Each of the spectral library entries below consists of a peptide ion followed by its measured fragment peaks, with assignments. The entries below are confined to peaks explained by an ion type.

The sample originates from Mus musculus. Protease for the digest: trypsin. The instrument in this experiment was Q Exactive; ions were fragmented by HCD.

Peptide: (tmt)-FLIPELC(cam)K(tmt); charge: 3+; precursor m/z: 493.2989
-----
[102.055, 13] (imm. E)
[120.081, 20] (imm. F)
[133.043, 86] (imm. C(cam))
[199.107, 245] (int PE-CO)
[227.102, 314] (int PE)
[230.170, 448] (whole tag)
[260.143, 34] (y_2-NH3++)
[268.656, 78] (y_2++)
[325.198, 11] (y_3++)
[340.186, 25] (int IPE)
[349.243, 114] (a_1)
[359.249, 13] (y_1-NH3)
[376.275, 424] (y_1)
[377.238, 600] (b_1)
[429.239, 26] (y_5-H2O++)
[438.246, 15] (y_5++)
[462.327, 156] (a_2)
[490.321, 1000] (b_2)
[519.278, 14] (y_2-NH3)
[536.305, 679] (y_2)
[575.410, 110] (a_3)
[603.405, 711] (b_3)
[649.388, 280] (y_3)
[700.457, 11] (b_4)
[760.420, 103] (y_4-H2O)
[778.431, 90] (y_4)
[801.505, 51] (a_5)
[829.500, 142] (b_5)
[875.483, 42] (y_5)
-----
Certainty: 99%

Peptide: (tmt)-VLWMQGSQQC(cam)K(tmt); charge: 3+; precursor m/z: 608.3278
-----
[101.071, 310] (imm. Q)
[104.053, 216] (imm. M)
[133.043, 132] (imm. C(cam))
[159.091, 130] (imm. W)
[230.170, 1000] (whole tag)
[301.243, 98] (a_1)
[329.238, 244] (b_1)
[376.275, 896] (y_1)
[442.322, 442] (b_2)
[536.305, 530] (y_2)
[600.406, 78] (a_3)
[628.401, 402] (b_3)
[647.337, 86] (y_3-NH3)
[664.363, 153] (y_3)
[759.440, 161] (b_4)
[775.395, 52] (y_4-NH3)
[887.499, 61] (b_5)
[936.472, 32] (y_6)
[944.521, 38] (b_6)
-----
Certainty: 99%

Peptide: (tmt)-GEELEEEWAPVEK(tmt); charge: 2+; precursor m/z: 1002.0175
-----
[102.055, 20] (imm. E)
[159.091, 101] (imm. W)
[169.097, 16] (int AP)
[169.133, 44] (int PV-CO)
[197.128, 34] (int PV)
[230.170, 688] (whole tag)
[241.081, 19] (int EE-H2O)
[259.091, 37] (int EE)
[259.196, 30] (a_1)
[287.191, 89] (b_1)
[326.170, 31] (int PVE)
[359.248, 11] (y_1-NH3)
[376.275, 445] (y_1)
[388.132, 16] (int EEE)
[388.238, 99] (a_2)
[416.233, 181] (b_2)
[487.306, 33] (y_2-H2O)
[505.317, 291] (y_2)
[517.280, 139] (a_3)
[545.275, 389] (b_3)
[604.385, 44] (y_3)
[630.364, 73] (a_4)
[658.359, 209] (b_4)
[683.428, 22] (y_4-H2O)
[701.437, 1000] (y_4)
[759.406, 94] (a_5)
[772.474, 293] (y_5)
[787.401, 312] (b_5)
[888.448, 85] (a_6)
[916.443, 319] (b_6)
[958.554, 134] (y_6)
[993.014, 65] (p-H2O++)
[1017.491, 126] (a_7)
[1027.474, 28] (b_7-H2O)
[1045.486, 641] (b_7)
[1069.587, 20] (y_7-H2O)
[1087.596, 75] (y_7)
[1198.628, 16] (y_8-H2O)
[1203.571, 154] (a_8)
[1213.556, 25] (b_8-H2O)
[1216.638, 65] (y_8)
[1231.564, 329] (b_8)
[1274.604, 38] (a_9)
[1284.593, 30] (b_9-H2O)
[1302.602, 336] (b_9)
[1327.673, 19] (y_9-H2O)
[1345.681, 43] (y_9)
[1399.661, 14] (b_10)
[1458.764, 29] (y_10)
[1498.723, 28] (b_11)
[1587.797, 15] (y_11)
[1627.762, 27] (b_12)
-----
Certainty: 99%